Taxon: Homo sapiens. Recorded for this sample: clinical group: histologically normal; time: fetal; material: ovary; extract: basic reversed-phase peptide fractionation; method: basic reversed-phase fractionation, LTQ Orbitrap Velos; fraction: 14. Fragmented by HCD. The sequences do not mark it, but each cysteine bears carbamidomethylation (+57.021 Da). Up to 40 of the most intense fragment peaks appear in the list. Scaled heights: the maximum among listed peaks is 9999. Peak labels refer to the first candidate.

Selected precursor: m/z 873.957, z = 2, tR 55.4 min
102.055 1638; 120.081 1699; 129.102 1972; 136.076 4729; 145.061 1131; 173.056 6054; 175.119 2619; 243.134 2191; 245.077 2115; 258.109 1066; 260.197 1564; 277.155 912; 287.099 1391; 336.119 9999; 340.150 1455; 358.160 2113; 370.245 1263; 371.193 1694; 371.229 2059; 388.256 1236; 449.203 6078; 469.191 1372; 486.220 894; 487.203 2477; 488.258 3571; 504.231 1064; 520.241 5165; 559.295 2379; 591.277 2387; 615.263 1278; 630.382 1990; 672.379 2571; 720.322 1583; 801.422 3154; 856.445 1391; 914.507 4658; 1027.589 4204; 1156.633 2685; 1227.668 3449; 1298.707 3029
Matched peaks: y1 +R 175.119, y5 488.258, y6 +A 559.295, y7 +L 672.379, y8 +E 801.422, y9 +L 914.507, y10 +I 1027.589, y11 +E 1156.633, y12 +A 1227.668, y13 +A 1298.707, b1 +[Carbamyl]-E 173.056, b2 +Y 336.119, b3 +L 449.203, b4 +A 520.241, b5 +A 591.277, b6 +E 720.322, a1 145.061, internal-EI 243.134, internal-YL 277.155, internal-ELAG 371.193, imm E 102.055, imm Y 136.076
Proposed peptides:
1) [Carbamyl]-EYLAAEILELAGNAAR (99%)
Mods: carbamylation on the N-terminus
Formula: C76H123N21O26
Share of listed intensity explained: 73%
Observed mass: 1745.899 Da
Stretches of unproven order: G12-A15